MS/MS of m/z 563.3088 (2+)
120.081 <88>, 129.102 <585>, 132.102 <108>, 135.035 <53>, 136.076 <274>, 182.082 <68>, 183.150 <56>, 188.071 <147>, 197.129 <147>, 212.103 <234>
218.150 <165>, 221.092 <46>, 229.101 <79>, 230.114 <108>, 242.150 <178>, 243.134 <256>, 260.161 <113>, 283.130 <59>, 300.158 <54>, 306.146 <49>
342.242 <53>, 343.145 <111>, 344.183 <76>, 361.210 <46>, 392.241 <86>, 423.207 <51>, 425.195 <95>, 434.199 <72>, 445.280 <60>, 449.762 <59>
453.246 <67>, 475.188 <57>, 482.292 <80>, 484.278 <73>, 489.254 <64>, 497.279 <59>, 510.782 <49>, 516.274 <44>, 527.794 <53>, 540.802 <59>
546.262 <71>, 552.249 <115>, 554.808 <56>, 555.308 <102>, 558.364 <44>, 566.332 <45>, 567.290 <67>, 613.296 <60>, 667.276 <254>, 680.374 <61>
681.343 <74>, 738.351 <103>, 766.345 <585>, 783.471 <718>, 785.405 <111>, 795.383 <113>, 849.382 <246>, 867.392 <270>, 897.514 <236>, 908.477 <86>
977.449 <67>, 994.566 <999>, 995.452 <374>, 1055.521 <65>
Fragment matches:
m/z 218.15: y2 +KA
m/z 445.28: y4 +NI
m/z 558.36: y5 +L
m/z 783.47: y7 +PQ
m/z 392.24: y7++
m/z 897.51: y8 +N
m/z 994.57: y9 +P
m/z 229.10: b2 +MP
m/z 343.15: b3 +N
m/z 681.34: b6 +PQL
m/z 795.38: b7 +N
m/z 908.48: b8 +I
m/z 453.25: internal NPQL
m/z 566.33: internal PQLNI
Peptide call: MPNPQLNIKA - confident, 99%
Mods: none | Chemical formula: C49H84N14O14S | Theoretical neutral mass: 1124.6012 Da | Precursor mass error: +1.6 ppm | Matched intensity: 32% | Cleavages seen: 7 of 9 | Protein match: 3-keto-steroid reductase/17-beta-hydroxysteroid dehydrogenase 7 (HSD17B7, P56937) | Order not shown by the fragments: P4-Q5, K9-A10
Looks chimeric with: KYMEDVTQI (2+, m/z 563.78): y1 132.10, y2 260.16, y3 361.21, b3 423.21, b4 552.25, b5 667.28, b6 766.35, b7 867.39, b8 995.45

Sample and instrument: The sample material stems from Homo sapiens. Sample conditions: material: primary tumor tissue (colon); clinical group: colorectal adenocarcinoma; extract: HLA class I peptides (W6/32 immunoprecipitation). Data were acquired on peptides that had not been treated with a protease. Which instrument? Orbitrap Ascend.